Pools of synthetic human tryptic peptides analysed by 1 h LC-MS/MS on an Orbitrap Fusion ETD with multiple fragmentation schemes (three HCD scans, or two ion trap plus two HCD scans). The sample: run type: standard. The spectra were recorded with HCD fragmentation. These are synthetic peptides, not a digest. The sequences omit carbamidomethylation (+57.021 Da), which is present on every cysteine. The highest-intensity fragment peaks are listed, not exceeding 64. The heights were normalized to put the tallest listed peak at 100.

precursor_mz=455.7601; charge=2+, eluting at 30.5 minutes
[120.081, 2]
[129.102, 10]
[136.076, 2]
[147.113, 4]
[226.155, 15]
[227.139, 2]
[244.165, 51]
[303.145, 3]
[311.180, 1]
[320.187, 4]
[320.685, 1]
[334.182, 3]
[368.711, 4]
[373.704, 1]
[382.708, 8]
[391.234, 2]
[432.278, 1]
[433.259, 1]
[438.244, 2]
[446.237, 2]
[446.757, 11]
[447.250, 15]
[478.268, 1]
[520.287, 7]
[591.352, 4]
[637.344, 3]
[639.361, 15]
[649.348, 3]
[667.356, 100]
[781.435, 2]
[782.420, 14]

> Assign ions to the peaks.
667.36 b5
244.17 y2
447.25 precursor-NH3++
226.16 y2-H2O
639.36 a5
446.76 precursor-H2O++
129.10 y1-H2O
382.71 b6++
520.29 b4
591.35 y5
147.11 y1
303.15 b2-NH3
334.18 b5++
649.35 b5-H2O
120.08 imm. F
391.23 y3
227.14 y2-NH3
136.08 imm. Y
373.70 b6-H2O++
478.27 y4
433.26 b3

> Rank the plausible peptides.
YRLSFPK
P(correct): 0.99